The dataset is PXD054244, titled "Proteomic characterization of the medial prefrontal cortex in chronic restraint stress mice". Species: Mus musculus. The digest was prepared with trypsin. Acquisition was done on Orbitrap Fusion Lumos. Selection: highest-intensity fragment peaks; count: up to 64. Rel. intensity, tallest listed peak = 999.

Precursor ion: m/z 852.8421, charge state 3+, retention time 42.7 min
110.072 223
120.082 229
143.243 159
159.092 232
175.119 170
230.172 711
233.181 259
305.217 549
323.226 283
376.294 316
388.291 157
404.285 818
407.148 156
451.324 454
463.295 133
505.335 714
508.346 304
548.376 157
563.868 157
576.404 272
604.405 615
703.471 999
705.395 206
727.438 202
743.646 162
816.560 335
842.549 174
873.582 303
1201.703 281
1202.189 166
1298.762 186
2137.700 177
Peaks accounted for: 451.324 (y1+ +K(+304.21)); 508.346 (y2+ +G); 563.868 (y5++ +EGK(+304.21)); 1298.762 (y7+ +GD); 404.285 (b1+ +(+304.21)-V); 505.335 (b2+ +T); 604.405 (b3+ +V); 703.471 (b4+ +V); 816.560 (b5+ +L); 873.582 (b6+ +G); 376.294 (a1+); 576.404 (a3+); 159.092 (imm(W)); 305.217 (tag ion)
Match: (+304.21)-VTVVLGAQWGDEGK(+304.21)GK(+304.21) (prob. 99%)
PTMs: a TMTpro tag on the N-terminus, a TMTpro tag on K14 and a TMTpro tag on K16
Elemental formula: C97[13C]21H193N23[15N]6O32
Calculated monoisotopic mass: 2555.4893 Da
Precursor mass error: +5.9 ppm
Share of listed intensity explained: 61%
Bond coverage: 10 of 15